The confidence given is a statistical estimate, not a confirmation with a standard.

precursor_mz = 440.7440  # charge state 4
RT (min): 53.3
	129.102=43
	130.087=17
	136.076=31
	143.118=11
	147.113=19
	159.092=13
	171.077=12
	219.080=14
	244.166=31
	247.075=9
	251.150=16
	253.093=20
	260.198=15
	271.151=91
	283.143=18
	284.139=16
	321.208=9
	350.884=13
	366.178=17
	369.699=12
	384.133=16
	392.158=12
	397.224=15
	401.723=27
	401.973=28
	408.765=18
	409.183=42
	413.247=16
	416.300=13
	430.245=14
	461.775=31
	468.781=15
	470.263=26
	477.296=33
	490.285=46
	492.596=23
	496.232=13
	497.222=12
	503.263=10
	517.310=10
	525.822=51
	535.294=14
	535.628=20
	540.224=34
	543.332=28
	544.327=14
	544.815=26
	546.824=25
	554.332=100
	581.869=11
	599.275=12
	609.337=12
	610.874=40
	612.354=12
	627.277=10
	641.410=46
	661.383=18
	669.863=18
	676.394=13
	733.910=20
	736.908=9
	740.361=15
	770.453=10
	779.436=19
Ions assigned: 129.102 -> a1 | 130.087 -> y1-NH3 | 147.113 -> y1 | 260.198 -> y2 | 350.884 -> y8³⁺ | 384.133 -> int. HDM | 401.723 -> y13⁴⁺ | 401.973 -> y13⁴⁺ M+1 | 408.765 -> y6²⁺ | 409.183 -> b3 | 416.300 -> y3 | 468.781 -> y7-NH3²⁺ | 477.296 -> y7²⁺ | 497.222 -> int. HDML | 517.310 -> y8-NH3²⁺ | 525.822 -> y8²⁺ | 535.294 -> y13³⁺ | 535.628 -> y13³⁺ M+1 | 540.224 -> b4 | 554.332 -> y9²⁺ | 610.874 -> y10²⁺ | 676.394 -> y11²⁺ | 733.910 -> y12²⁺
Possible peptides:
  [+43.0058]-LHDMLGPHMLRRLK 99%
PTMs: carbamylation on the N-terminus
Chemical formula: C76H130N26O18S2
Error: -1.6 ppm
Bond coverage: 11 of 13
Taxon: Homo sapiens
Precursor neutral mass: 1758.947 Da
Order not fixed by the main ion series: M9-R11

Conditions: Species of origin: Homo sapiens. Recorded for this sample: strain: U2OS; treatment: hydroxyurea; time: 24 h; extract: His10-SUMO-2 conjugate purification (denaturing). The peptides result from digestion with trypsin. Fragmentation technique: HCD.